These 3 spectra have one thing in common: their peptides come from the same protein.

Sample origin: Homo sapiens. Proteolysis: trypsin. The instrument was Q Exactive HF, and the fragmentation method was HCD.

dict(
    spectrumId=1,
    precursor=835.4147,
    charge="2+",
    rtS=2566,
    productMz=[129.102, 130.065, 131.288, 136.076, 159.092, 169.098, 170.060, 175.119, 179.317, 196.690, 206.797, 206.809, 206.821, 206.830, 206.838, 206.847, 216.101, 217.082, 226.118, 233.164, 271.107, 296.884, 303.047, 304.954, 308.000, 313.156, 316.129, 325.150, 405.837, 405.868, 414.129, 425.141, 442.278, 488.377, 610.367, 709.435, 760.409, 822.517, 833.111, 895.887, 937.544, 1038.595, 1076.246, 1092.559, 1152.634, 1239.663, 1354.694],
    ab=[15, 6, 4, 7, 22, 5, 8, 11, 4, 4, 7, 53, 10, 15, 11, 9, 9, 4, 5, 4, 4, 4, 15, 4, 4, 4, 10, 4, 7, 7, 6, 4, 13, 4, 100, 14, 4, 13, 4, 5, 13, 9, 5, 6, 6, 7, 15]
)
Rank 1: WEDSNTDLVPAPAVR
P(correct): 99%
Peak annotations:
159.092 Imm-W
169.098 int. PA
175.119 y1
217.082 int. TD
316.129 b2
442.278 y4
610.367 y6
709.435 y7
822.517 y8
937.544 y9
1038.595 y10
1152.634 y11
1239.663 y12
1354.694 y13

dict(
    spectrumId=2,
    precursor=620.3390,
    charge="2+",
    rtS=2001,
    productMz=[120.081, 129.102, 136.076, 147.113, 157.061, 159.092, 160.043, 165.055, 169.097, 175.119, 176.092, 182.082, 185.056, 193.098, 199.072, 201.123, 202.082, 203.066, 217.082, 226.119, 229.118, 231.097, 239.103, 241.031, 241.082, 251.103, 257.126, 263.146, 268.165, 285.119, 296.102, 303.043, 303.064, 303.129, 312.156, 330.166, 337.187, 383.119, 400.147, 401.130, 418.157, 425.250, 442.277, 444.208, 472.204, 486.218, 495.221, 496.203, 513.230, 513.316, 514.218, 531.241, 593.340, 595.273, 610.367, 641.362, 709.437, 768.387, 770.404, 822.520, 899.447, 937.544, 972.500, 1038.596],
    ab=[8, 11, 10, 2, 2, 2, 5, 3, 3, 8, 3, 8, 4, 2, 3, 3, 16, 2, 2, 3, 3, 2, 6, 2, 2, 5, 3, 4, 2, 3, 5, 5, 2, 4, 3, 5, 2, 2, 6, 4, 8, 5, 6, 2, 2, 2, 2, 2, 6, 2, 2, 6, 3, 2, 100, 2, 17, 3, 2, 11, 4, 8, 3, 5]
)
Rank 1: SNTDLVPAPAVR
P(correct): 99%
Peak annotations:
169.097 int. PA
175.119 y1
185.056 b2-NH3
199.072 int. TD-H2O
201.123 int. DL-CO
202.082 b2
217.082 int. TD
229.118 int. DL
268.165 int. VPA
285.119 b3-H2O
303.129 b3
312.156 int. TDL-H2O
330.166 int. TDL
337.187 int. PAPA
400.147 b4-H2O
401.130 b4-NH3
418.157 b4
425.250 y4-NH3
442.277 y4
444.208 int. NTDL
513.230 b5-H2O
513.316 y5
514.218 b5-NH3
531.241 b5
593.340 y6-NH3
610.367 y6
709.437 y7
822.520 y8
937.544 y9
1038.596 y10

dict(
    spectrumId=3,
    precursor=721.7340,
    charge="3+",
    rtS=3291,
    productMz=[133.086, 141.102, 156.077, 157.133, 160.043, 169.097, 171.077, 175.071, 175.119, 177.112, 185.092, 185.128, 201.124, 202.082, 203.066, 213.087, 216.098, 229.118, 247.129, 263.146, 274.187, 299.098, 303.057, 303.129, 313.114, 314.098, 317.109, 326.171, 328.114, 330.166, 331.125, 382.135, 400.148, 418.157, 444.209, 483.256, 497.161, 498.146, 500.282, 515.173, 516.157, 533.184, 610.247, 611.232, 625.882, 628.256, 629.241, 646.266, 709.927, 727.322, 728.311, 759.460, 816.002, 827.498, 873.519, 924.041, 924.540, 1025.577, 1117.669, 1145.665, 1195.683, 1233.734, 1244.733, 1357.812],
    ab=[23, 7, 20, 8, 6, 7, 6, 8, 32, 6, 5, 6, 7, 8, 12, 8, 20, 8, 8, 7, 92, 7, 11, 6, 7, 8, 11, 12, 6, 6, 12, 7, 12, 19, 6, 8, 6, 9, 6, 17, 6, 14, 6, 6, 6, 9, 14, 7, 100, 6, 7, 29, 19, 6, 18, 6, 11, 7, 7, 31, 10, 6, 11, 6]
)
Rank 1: DSNTDLVPAPAVRILTPEVR
P(correct): 99%
Peak annotations:
141.102 int. PA-CO
169.097 int. PA
175.071 a2
175.119 y1
201.124 int. DL-CO
202.082 int. SN
203.066 b2
216.098 int. NT
229.118 int. DL
274.187 y2
299.098 b3-H2O
303.129 int. SNT
313.114 int. NTD-H2O
317.109 b3
326.171 int. PEV
330.166 int. TDL
331.125 int. NTD
400.148 b4-H2O
418.157 b4
444.209 int. NTDL
483.256 y4-NH3
500.282 y4
515.173 b5-H2O
516.157 b5-NH3
533.184 b5
625.882 y11^2
628.256 b6-H2O
629.241 b6-NH3
646.266 b6
709.927 y13^2
727.322 b7-H2O
728.311 b7-NH3
759.460 y14^2
816.002 y15^2
827.498 y7
873.519 y16^2
924.041 y17^2
924.540 y17^2 isotope
1233.734 y11-NH3

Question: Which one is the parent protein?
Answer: Growth/differentiation factor 15 (GDF15, Q99988).

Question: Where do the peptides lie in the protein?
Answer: WEDSNTDLVPAPAVR (73-87), DSNTDLVPAPAVRILTPEVR (75-94), SNTDLVPAPAVR (76-87).

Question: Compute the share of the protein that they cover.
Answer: The coverage comes to 22 of 308 residues, or 7%.